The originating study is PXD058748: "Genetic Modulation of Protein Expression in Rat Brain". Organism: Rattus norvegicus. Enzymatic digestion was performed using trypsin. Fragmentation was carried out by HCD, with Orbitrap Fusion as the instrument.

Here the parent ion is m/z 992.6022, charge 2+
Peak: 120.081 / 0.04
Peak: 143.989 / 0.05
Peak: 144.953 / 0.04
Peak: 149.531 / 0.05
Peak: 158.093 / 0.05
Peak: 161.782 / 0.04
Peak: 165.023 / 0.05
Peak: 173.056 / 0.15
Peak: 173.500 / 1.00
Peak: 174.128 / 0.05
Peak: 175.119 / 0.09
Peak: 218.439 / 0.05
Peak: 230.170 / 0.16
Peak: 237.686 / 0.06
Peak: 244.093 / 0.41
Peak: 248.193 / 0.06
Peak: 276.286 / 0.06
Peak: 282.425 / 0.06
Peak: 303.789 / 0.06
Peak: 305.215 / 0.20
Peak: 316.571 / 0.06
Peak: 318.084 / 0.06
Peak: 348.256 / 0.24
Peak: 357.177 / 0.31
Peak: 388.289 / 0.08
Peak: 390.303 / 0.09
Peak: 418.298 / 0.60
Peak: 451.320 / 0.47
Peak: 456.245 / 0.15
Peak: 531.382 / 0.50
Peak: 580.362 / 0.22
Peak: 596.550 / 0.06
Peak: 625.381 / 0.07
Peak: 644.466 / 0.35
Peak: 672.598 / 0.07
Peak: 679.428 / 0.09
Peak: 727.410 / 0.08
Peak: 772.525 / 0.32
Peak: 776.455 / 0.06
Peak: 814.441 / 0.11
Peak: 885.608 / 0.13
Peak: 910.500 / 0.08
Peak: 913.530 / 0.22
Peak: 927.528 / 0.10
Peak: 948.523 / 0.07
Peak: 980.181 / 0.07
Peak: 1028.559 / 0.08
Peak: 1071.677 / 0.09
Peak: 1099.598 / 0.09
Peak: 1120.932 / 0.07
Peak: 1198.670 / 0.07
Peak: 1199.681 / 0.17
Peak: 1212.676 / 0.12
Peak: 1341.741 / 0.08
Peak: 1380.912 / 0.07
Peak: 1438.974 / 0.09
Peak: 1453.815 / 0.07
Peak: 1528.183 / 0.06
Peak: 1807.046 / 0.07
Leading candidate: (+304.21)-LLIQLADSFVEK(+304.21)
Probability: 0.99
Alternative assignments: nothing close
Error: -0.2 ppm
Backbone bonds with an ion: 10 of 11
Protein's organism: Rattus norvegicus
Measured neutral mass: 1983.190 Da
Order not fixed by the main ion series: S8-F9
Ion assignments: y1 at 451.320, y2 at 580.362, y3 at 679.428, y5 at 913.530, y6 at 1028.559, y7 at 1099.598, y8 at 1212.676, y10 at 1453.815, y10 2+ at 727.410, b1 at 418.298, b2 at 531.382, b3 at 644.466, b4 at 772.525, b5 at 885.608, b7 at 1071.677, a1 at 390.303, F immonium at 120.081, whole tag at 305.215